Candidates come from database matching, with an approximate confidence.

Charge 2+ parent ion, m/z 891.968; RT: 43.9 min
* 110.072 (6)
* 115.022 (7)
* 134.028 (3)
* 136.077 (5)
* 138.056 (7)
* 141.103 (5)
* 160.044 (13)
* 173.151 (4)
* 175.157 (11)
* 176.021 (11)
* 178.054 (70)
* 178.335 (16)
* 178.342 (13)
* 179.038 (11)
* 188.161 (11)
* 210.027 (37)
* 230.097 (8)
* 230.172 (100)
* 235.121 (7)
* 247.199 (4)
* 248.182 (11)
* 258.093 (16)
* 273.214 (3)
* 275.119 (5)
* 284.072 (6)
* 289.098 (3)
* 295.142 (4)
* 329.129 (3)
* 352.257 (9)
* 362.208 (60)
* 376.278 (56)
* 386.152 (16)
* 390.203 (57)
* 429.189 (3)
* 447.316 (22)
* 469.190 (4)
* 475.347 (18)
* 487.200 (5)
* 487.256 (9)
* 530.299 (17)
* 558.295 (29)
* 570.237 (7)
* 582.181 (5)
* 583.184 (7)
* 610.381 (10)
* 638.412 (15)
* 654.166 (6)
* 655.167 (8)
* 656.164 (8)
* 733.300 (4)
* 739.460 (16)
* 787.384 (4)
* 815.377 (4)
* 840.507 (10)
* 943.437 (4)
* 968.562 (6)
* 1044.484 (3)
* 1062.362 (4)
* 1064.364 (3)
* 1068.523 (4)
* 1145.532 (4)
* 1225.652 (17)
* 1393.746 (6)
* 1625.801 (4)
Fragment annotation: 376.28 is y1 +K(tmt); 475.35 is y2 +V; 638.41 is y3 +Y; 739.46 is y4 +T; 840.51 is y5 +T; 968.56 is y6 +Q; 1225.65 is y8 +PC(cam); 1393.75 is y10 +PA; 390.20 is b1 +(tmt)-C(cam); 487.26 is b2 +P; 558.30 is b3 +A; 815.38 is b5 +PC(cam); 943.44 is b6 +Q; 1044.48 is b7 +T; 1145.53 is b8 +T; 362.21 is a1; 530.30 is a3; 787.38 is a5; 329.13 is internal-APC(cam); 386.15 is internal-PC(cam)Q; 487.20 is internal-PC(cam)QT; 136.08 is imm Y; 230.17 is tag ion
Sequences that fit:
- (tmt)-C(cam)PAPC(cam)QTTYVK(tmt) (99%)
Modifications: a TMT 6/10/11-plex tag on the N-terminus, carbamidomethylation on C1, carbamidomethylation on C5 and a TMT 6/10/11-plex tag on K11 | Cleavages seen: 9 of 10 | Precursor neutral mass: 1781.921 Da | Residues the ladder does not order: P4-C5

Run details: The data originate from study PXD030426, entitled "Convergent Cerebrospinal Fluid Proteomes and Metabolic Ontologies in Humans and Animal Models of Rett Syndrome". Species listed for the study: Homo sapiens and Rattus norvegicus. The sample was digested using trypsin. The measurements used Orbitrap Fusion Lumos as the mass spectrometer and HCD for fragmentation.